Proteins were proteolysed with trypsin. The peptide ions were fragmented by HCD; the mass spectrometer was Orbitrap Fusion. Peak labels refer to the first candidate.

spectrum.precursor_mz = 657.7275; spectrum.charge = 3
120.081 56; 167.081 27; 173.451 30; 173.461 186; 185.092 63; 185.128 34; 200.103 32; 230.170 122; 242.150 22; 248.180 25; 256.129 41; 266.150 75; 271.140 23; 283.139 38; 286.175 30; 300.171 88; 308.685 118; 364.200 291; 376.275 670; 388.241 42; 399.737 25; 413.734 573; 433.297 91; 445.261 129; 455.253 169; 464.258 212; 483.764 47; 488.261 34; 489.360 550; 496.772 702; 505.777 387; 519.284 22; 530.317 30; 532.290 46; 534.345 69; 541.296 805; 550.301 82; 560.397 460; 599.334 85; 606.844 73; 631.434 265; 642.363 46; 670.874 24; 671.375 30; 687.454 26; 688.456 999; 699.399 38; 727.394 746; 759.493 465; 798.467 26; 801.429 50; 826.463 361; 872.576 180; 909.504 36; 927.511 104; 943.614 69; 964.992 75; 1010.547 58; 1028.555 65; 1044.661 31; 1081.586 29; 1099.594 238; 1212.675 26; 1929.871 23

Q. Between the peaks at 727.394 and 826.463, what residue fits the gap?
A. The gap equals 99.069 and corresponds to valine (V), which has a residue mass of 99.068.

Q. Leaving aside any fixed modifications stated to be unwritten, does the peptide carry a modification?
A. Yes, it carries a TMT 6/10/11-plex tag on the N-terminus and a TMT 6/10/11-plex tag on K17.

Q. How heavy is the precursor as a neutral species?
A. Computed: 1970.161 Da. Method: (m/z − 1.00728) × 3.

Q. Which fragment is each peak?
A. 376.275 y_1 +K(+229.16); 489.360 y_2 +I; 560.397 y_3 +A; 631.434 y_4 +A; 688.456 y_5 +G; 759.493 y_6 +A; 872.576 y_7 +L; 943.614 y_8 +A; 1044.661 y_9 +T; 388.241 b_2 +(+229.16)-SA; 445.261 b_3 +G; 599.334 b_5 +PG; 727.394 b_6 +Q; 826.463 b_7 +V; 927.511 b_8 +T; 1028.555 b_9 +T; 1099.594 b_10 +A; 1212.675 b_11 +L; 909.504 b_8-H2O; 1010.547 b_9-H2O; 1081.586 b_10-H2O; 699.399 a_6; 798.467 a_7; 185.128 internal-AL; 200.103 internal-AGA; 242.150 internal-LAG; 271.140 internal-AGAA; 283.139 internal-PGQ; 286.175 internal-TAL; 230.170 intact tag

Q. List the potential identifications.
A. (+229.16)-SAGPGQVTTALAGAAIK(+229.16), secure

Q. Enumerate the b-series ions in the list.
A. b2, b3, b5, b6, b7, b8, b9, b10 and b11.

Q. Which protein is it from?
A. Golgi-associated RAB2 interactor protein 3 (GARIN3, Q8TC56), residues 303 to 319.

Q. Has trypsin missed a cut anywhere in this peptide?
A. Zero.

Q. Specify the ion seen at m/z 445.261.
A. Peak m/z 445.261 -> b_3: the first 3 residues (SAG), charge 1+.